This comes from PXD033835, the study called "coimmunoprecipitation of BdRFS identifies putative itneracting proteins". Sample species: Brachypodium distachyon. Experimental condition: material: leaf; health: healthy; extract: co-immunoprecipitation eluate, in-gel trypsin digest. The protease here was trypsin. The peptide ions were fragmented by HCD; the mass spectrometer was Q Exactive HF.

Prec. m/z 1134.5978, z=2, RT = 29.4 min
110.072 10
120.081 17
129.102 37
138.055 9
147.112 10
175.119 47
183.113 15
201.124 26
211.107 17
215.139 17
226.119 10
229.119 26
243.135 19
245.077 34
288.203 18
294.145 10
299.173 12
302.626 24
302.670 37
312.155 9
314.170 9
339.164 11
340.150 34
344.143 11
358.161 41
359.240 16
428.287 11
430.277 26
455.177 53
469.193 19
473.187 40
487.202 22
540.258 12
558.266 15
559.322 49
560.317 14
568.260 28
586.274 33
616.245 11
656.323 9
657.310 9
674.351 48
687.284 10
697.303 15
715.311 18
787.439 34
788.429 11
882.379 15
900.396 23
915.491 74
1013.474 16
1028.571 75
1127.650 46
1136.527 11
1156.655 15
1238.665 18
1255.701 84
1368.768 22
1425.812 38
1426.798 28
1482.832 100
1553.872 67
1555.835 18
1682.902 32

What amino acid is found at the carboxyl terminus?
R (arginine).

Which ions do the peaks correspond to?
175.119: y1
288.203: y2
359.240: y3
430.277: y4
559.322: y5
674.351: y6
787.439: y7
915.491: y8
1028.571: y9
1127.650: y10
1255.701: y11
1368.768: y12
1425.812: y13
1482.832: y14
1553.872: y15
1682.902: y16
229.119: b2
358.161: b3
473.187: b4
586.274: b5
715.311: b6
900.396: b9
1013.474: b10
657.310: y6-17
1238.665: y11-17
211.107: b2-18
340.150: b3-18
455.177: b4-18
568.260: b5-18
697.303: b6-18
882.379: b9-18
201.124: a2
215.139: int LE-28
243.135: int LE
245.077: int ED
299.173: int GIQ
314.170: int LEA
344.143: int VED
487.202: int EDLE

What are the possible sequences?
EVEDLEAGGIQVIQIDEAALR [secure, 99%]